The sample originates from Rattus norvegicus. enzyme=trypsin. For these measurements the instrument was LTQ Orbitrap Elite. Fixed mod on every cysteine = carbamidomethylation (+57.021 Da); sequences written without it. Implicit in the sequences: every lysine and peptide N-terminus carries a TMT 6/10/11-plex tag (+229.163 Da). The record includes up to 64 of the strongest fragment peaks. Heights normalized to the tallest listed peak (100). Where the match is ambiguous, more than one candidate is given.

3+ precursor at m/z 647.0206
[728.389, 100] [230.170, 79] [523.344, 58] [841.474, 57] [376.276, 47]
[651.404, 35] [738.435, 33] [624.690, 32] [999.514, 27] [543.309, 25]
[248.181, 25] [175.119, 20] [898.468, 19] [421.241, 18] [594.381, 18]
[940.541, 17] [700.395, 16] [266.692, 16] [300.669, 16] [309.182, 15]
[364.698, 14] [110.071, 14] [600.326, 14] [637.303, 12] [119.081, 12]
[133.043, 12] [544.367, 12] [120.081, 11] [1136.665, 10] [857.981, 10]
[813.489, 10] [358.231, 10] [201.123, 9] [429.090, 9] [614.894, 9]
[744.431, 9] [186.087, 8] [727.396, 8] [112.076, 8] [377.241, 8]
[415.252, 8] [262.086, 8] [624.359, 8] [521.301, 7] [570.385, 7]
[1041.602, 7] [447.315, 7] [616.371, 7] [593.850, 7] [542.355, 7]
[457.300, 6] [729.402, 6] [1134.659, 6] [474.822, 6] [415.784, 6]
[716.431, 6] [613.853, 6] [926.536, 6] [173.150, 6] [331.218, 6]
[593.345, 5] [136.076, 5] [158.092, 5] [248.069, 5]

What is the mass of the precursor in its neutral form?
1938.040 Da = 3 × (m/z − 1.00728).

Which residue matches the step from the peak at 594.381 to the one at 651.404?
The separation is 57.023, consistent with glycine (G) at residue mass 57.021.

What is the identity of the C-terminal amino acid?
Lysine [K].

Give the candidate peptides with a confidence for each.
QGQGQLVTCSGAFK, probability 0.99

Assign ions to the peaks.
728.39 is b5+ | 230.17 is whole tag | 523.34 is y2+ | 841.47 is b6+ | 376.28 is y1+ | 651.40 is y4+ | 738.44 is y5+ | 999.51 is y7+ | 543.31 is b3+ | 898.47 is y6+ | 594.38 is y3+ | 940.54 is b7+ | 700.40 is a5+ | 600.33 is b4+ | 133.04 is imm. C(cam) | 120.08 is imm. F | 358.23 is b1+ | 201.12 is internal VT | 186.09 is internal GQ | 415.25 is b2+ | 262.09 is internal TC | 158.09 is internal GQ-CO | 248.07 is internal CS